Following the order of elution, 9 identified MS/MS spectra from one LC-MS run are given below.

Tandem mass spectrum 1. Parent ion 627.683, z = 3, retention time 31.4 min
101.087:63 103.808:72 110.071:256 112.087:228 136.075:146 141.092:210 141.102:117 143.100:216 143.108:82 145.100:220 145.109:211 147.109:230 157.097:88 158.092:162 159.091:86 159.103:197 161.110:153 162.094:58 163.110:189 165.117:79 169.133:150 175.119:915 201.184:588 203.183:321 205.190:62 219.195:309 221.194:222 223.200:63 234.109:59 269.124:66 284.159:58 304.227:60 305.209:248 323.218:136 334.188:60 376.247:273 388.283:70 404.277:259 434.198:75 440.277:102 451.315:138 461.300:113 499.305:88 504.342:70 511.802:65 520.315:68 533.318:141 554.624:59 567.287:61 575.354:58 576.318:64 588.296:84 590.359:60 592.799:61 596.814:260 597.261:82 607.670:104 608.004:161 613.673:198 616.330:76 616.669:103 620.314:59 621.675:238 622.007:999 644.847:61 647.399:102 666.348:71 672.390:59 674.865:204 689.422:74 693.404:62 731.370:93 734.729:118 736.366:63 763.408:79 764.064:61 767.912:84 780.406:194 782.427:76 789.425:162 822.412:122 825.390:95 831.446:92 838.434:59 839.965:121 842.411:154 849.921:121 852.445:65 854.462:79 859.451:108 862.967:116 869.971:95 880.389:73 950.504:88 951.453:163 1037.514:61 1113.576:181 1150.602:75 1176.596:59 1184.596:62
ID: (+304.21)-VERPPRQFASSFR, secure
Order taken from the database: P4-R6, Q7-F8, S10-F12
Marked peaks:
622.007,p-NH3^3
175.119,y1
596.814,y10^2
404.277,b1
305.209,whole tag
621.675,p-H2O^3
112.087,R-NH3 immonium
674.865,y11^2
158.092,y1-NH3
842.411,y7
533.318,b2
825.390,y7-NH3
588.296,y10-NH3^2
689.422,b3
666.348,y11-NH3^2
520.315,b6^2
511.802,b6-NH3^2
693.404,b9^2
567.287,y5
672.390,b3-NH3

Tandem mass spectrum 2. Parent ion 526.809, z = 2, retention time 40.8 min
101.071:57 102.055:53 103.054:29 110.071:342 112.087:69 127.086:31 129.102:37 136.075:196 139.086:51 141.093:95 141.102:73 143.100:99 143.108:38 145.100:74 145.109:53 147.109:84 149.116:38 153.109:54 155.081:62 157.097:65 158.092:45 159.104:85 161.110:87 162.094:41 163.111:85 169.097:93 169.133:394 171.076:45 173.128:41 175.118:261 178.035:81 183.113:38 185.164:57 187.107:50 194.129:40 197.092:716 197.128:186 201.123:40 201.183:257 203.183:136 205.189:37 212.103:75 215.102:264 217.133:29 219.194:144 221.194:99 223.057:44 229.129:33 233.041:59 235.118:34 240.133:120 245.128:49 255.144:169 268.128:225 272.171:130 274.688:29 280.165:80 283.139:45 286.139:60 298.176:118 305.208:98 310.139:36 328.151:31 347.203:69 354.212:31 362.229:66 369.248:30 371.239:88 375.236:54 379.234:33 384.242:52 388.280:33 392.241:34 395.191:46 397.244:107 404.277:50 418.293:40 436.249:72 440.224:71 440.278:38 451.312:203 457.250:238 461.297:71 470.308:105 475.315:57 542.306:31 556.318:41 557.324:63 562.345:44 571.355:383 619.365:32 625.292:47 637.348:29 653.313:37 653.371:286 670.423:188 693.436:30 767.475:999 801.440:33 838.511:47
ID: (+42.01)-ATAPVTVVPR, secure
Order taken from the database: A1-T2
Marked peaks:
767.475,y7
197.092,b2-H2O
571.355,y5
215.102,b2
175.118,y1
268.128,b3-H2O
670.423,y6
255.144,y2-NH3
272.171,y2
298.176,internal PVT
397.244,internal PVTV
470.308,y4
371.239,y3
280.165,internal PVT-H2O
112.087,R-NH3 immonium
286.139,b3
375.236,y7-H2O^2
384.242,y7^2
187.107,a2
838.511,y8
158.092,y1-NH3
354.212,y3-NH3

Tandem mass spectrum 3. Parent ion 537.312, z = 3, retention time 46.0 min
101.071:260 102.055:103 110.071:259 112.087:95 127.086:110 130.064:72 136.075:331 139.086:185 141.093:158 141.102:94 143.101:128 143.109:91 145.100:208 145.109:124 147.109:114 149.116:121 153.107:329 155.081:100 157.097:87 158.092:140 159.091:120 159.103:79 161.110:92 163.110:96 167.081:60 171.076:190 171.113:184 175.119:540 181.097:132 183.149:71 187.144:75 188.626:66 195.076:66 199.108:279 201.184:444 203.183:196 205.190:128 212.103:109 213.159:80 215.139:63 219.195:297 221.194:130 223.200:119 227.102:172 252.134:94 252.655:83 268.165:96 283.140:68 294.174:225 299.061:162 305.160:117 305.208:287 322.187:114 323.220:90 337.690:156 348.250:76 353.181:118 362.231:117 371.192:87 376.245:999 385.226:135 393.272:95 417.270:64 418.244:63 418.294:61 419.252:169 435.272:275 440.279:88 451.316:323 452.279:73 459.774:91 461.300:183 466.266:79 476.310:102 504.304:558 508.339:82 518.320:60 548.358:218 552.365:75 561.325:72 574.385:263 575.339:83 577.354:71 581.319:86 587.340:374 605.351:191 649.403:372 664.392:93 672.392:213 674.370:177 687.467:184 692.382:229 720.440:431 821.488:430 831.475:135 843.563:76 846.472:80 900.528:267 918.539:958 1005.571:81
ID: (+304.21)-AQTSPTATIIFR, secure
Order taken from the database: none
Marked peaks:
376.245,b1
918.539,y8
504.304,b2
175.119,y1
720.440,y6
821.488,y7
587.340,b3-H2O
649.403,y5
435.272,y3
900.528,y8-H2O
101.071,Q immonium
692.382,b4
548.358,y4
605.351,b3
674.370,b4-H2O
158.092,y1-NH3
305.160,y2-NH3
322.187,y2
476.310,a2
112.087,R-NH3 immonium
664.392,a4
459.774,y8^2
371.192,internal PTAT
1005.571,y9
348.250,a1
577.354,a3
418.244,y3-NH3

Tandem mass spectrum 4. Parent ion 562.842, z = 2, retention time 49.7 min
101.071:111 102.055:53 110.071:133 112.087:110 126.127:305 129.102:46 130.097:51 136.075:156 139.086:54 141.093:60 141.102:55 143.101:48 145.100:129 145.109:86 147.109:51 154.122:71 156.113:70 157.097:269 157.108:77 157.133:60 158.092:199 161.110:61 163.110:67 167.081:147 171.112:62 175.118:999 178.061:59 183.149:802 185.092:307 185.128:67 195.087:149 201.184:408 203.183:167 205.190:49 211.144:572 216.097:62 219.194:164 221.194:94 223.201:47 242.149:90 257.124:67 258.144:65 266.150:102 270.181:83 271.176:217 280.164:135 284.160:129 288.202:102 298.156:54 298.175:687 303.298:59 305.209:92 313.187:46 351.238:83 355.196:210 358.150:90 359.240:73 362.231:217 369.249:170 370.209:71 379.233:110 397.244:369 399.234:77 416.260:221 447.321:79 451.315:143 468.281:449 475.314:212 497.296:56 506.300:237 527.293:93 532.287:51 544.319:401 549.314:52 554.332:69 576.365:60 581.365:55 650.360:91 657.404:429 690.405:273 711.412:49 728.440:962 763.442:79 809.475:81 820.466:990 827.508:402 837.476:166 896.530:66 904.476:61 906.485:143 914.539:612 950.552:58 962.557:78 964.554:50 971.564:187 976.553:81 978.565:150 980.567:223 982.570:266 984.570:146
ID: (+304.21)-GLTNFLR, secure
Order taken from the database: none
Marked peaks:
175.118,y1
690.405,b4
271.176,y2-NH3
362.231,b1
475.314,b2
158.092,y1-NH3
837.476,b5
112.087,R-NH3 immonium
288.202,y2
650.360,y5
809.475,a5
763.442,y6
447.321,a2
157.108,y1-H2O
554.332,p-NH3^2
576.365,b3
950.552,b6
549.314,y4
532.287,y4-NH3

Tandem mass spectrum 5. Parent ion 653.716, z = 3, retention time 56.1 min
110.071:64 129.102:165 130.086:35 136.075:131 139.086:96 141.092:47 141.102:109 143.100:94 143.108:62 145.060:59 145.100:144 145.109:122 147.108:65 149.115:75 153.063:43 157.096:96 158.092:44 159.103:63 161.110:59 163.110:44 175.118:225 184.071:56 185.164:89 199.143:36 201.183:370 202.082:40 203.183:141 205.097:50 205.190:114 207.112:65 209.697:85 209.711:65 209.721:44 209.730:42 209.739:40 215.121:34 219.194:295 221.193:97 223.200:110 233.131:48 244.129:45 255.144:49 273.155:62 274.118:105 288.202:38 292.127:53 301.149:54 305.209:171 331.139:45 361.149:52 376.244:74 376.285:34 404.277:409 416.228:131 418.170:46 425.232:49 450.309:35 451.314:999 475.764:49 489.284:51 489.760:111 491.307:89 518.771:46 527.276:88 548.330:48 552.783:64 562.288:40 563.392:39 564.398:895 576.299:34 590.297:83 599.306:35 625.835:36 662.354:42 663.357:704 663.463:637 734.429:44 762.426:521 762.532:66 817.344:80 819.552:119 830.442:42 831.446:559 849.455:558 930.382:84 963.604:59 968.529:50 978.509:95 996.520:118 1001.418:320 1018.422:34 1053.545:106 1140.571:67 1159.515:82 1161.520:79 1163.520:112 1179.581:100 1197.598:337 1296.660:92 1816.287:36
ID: (+304.21)-VSGDVSFGSGVVLK(+304.21), secure
Order taken from the database: none
Marked peaks:
451.314,y1
564.398,y2
663.357,b4
663.463,y3
831.446,b6-H2O
849.455,b6
762.426,b5
404.277,b1
1197.598,b10
305.209,whole tag
129.102,internal GV-CO
819.552,y5
996.520,b7
1053.545,b8
274.118,internal SFG-H2O
1179.581,b10-H2O
157.096,internal GV
978.509,b7-H2O
1296.660,b11
491.307,b2
1140.571,b9
762.532,y4
963.604,y7
145.060,internal SG
184.071,internal GSG-H2O
301.149,internal GSGV
292.127,internal SFG
968.529,a7
205.097,internal FG
548.330,b3
244.129,internal SGV
734.429,a5
202.082,internal GSG
199.143,internal VV
376.285,a1

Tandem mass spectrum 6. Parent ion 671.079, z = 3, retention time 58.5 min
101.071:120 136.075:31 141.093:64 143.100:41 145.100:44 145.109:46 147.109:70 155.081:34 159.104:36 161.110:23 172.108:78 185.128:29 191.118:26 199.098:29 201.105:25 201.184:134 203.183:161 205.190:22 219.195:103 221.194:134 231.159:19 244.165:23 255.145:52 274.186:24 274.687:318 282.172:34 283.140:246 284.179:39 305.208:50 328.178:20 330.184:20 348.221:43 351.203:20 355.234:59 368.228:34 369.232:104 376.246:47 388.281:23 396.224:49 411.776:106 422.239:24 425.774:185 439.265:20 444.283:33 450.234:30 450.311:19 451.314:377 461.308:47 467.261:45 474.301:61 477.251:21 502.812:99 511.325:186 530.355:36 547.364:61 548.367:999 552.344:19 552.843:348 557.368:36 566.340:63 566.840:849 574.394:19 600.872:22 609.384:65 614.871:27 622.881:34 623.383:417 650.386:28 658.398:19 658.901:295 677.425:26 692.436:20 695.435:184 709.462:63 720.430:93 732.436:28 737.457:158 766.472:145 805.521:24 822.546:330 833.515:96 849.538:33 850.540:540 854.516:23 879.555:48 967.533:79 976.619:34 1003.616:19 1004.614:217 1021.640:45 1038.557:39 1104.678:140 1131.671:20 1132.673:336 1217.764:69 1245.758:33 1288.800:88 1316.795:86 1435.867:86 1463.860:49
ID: (+304.21)-RLYIPGQLAFPK(+304.21), secure
Order taken from the database: none
Marked peaks:
548.367,y2
566.840,b7^2
850.540,b4
623.383,b8^2
451.314,y1
1132.673,b7
822.546,a4
274.687,y2^2
658.901,b9^2
283.140,internal PGQ
1004.614,b6
425.774,b4^2
695.435,y3
737.457,b3
766.472,y4
1104.678,a7
101.071,Q immonium
369.232,b3^2
502.812,b6^2
833.515,b4-NH3
720.430,b3-NH3
1288.800,a9
1316.795,b9
1435.867,a10
1217.764,a8
709.462,a3
474.301,b5^2
396.224,internal IPGQ
1463.860,b10
879.555,y5
461.308,b1
467.261,internal PGQLA
348.221,y3^2
530.355,y2-H2O
557.368,b2-NH3
155.081,internal PG
976.619,a6
1245.758,b8
136.075,Y immonium
185.128,internal LA
732.436,b10^2
650.386,b9-NH3^2
614.871,b8-NH3^2
677.425,y3-H2O
574.394,b2
231.159,b1^2

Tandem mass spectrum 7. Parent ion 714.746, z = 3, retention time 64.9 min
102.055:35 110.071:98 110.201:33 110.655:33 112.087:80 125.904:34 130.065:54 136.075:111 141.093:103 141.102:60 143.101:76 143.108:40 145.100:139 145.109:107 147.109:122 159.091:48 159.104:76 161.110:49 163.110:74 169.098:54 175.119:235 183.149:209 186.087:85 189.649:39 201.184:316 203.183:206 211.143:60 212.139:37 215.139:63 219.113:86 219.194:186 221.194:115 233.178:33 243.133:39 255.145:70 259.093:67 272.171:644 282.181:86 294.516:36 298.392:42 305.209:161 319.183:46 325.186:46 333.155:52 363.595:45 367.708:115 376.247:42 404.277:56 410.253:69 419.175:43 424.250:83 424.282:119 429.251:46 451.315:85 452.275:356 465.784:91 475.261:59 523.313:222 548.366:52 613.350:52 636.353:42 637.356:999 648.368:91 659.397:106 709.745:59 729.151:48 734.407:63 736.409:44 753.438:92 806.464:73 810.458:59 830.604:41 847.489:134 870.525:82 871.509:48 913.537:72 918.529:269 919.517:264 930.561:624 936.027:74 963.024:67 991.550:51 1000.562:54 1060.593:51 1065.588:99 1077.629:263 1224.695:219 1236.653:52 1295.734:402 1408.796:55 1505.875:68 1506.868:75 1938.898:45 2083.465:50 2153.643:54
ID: (+304.21)-FANPIAFFPK(+304.21)EPR, secure
Order taken from the database: P9-K10
Marked peaks:
637.356,b3
272.171,y2
930.561,y5
1295.734,y8
452.275,b1
918.529,b6
1077.629,y6
175.119,y1
523.313,b2
1224.695,y7
183.149,internal PI-CO
305.209,whole tag
847.489,b5
424.282,a1
659.397,internal PK(+304.21)E
1065.588,b7
753.438,y10^2
465.784,y5^2
648.368,y8^2
282.181,internal PIA
219.113,internal AF
186.087,internal AN
112.087,R-NH3 immonium
1506.868,y10 isotope
936.027,b11^2
806.464,internal FPK(+304.21)E
913.537,y5-NH3
255.145,y2-NH3
1505.875,y10
734.407,b4
211.143,internal PI
810.458,y11^2
1060.593,y6-NH3
871.509,b10^2
325.186,internal NPI
102.055,E immonium

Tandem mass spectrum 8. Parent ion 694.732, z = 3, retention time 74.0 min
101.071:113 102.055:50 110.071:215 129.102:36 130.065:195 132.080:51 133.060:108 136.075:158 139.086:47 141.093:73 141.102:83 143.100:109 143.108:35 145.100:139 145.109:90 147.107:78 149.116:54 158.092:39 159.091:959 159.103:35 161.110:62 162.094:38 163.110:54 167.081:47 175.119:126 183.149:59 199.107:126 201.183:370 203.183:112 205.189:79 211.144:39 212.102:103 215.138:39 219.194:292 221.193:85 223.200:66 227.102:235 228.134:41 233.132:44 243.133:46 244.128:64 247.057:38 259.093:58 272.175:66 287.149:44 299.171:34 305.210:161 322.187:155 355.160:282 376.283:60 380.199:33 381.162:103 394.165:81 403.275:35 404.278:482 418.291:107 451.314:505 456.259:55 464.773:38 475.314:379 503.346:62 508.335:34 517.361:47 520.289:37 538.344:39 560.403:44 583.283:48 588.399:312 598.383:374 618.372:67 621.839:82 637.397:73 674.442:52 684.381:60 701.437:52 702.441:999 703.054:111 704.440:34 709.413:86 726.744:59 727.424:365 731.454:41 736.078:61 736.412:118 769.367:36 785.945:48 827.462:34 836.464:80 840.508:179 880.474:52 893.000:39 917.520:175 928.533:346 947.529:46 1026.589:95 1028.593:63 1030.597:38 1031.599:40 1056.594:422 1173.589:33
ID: (+304.21)-VALNPEQWLEFK(+304.21), secure
Order taken from the database: P5-E6
Marked peaks:
702.441,b4
159.091,W immonium
451.314,y1
404.278,b1
1056.594,b7
475.314,b2
598.383,y2
727.424,y3
928.533,b6
588.399,b3
355.160,internal PEQ
227.102,internal PE
840.508,y4
305.210,whole tag
199.107,internal PE-CO
101.071,Q immonium
212.102,internal NP
1026.589,y5
709.413,y3-H2O
1028.593,a7
376.283,a1
674.442,a4
102.055,E immonium
243.133,internal LE
560.403,a3
228.134,internal LN
215.138,internal LE-CO
299.171,internal ALN
Looks chimeric with: (+304.21)-VVDLADIVADQWK(+304.21)/3 at m/z 694.07, with b2 503.346, b3 618.372, y2 637.397, b4 731.454, y4 880.474, b6 917.520, b7 1030.597

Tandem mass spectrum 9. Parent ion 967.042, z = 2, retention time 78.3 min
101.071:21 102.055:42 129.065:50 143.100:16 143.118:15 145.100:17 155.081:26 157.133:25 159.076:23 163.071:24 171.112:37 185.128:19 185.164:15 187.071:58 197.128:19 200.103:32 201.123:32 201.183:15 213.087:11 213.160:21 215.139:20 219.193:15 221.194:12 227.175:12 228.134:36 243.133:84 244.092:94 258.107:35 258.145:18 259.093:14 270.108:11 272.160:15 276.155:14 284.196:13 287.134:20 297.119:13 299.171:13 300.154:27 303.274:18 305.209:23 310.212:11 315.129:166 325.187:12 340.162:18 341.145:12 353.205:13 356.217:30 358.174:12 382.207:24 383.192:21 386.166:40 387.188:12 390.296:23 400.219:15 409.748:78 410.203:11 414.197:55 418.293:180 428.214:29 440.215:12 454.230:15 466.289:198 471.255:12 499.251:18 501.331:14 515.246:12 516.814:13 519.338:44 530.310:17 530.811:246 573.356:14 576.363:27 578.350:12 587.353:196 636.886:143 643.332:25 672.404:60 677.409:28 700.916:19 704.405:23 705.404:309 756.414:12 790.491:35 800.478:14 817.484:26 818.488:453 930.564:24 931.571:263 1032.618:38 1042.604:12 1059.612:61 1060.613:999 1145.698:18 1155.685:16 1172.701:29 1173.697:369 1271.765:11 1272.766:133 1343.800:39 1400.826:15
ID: (+304.21)-ITGEILEIVAGADALSG, secure
Order taken from the database: A12-A14, S16-G17
Marked peaks:
1060.613,b7
818.488,b5
1173.697,b8
705.404,b4
931.571,b6
418.293,b1
315.129,internal AGAD
1272.766,b9
244.092,internal GAD
243.133,internal EI
187.071,internal GE
129.065,internal AG
519.338,b2
102.055,E immonium
1343.800,b10
1032.618,a7
171.112,internal VA
228.134,internal VAG
258.107,internal ADA
790.491,a5
201.123,internal LS
200.103,internal AGA
356.217,internal EIL
677.409,a4
300.154,internal GEI
576.363,b3
157.133,internal AL-CO
163.071,y2
390.296,a1
159.076,internal TG
305.209,whole tag
101.071,internal AG-CO
213.160,internal IV
215.139,internal EI-CO
185.128,internal AL
258.145,y3-H2O
1145.698,a8
1155.685,b8-H2O
143.118,internal VA-CO
272.160,internal ALS
185.164,internal IV-CO
1400.826,b11
501.331,b2-H2O
800.478,b5-H2O
276.155,y3
299.171,internal VAGA
284.196,internal IVA
387.188,internal DALS
227.175,internal IL
515.246,y6-H2O
1042.604,b7-H2O

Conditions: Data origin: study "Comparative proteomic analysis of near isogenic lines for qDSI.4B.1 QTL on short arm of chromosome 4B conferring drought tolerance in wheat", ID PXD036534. The sample was sourced from Triticum aestivum. The sample: strain: near-isogenic line pair qDSI.4B.1-8; material: flag leaf; time: 7 days after anthesis; fraction: 8. The enzyme used for digestion was trypsin. MS instrument: Q Exactive HF.